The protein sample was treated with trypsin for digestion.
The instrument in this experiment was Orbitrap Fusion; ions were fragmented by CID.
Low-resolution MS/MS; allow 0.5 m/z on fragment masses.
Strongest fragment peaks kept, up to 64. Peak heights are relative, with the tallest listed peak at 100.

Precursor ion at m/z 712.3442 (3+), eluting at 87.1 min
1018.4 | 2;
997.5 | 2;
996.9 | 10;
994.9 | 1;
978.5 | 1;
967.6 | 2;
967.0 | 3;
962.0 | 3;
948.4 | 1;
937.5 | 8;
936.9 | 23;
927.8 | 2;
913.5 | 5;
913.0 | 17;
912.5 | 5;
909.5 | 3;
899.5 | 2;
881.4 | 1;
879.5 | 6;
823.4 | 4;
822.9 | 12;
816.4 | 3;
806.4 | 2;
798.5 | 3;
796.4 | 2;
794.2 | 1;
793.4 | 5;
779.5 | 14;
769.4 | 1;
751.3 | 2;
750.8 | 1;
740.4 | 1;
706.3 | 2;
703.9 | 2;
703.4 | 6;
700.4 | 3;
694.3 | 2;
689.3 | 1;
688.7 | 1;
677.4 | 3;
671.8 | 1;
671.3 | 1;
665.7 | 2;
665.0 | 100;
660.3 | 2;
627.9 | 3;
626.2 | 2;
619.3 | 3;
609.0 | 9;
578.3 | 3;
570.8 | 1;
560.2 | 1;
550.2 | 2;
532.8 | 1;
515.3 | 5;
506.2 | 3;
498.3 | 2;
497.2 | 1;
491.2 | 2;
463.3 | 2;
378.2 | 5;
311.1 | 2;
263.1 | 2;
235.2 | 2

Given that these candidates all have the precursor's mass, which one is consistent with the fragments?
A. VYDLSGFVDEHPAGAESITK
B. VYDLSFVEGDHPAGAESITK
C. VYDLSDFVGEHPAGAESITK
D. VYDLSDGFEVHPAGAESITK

Candidate A, VYDLSGFVDEHPAGAESITK. The b and y ions that match come to 17 for A, 12 for B, 13 for C and 12 for D.

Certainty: 0.99
Fragment annotation:
- 235.2: a2
- 378.2: b3
- 578.3: b5
- 627.9: y12++
- 677.4: y13++
- 779.5: y15++
- 822.9: y16++
- 936.9: y18++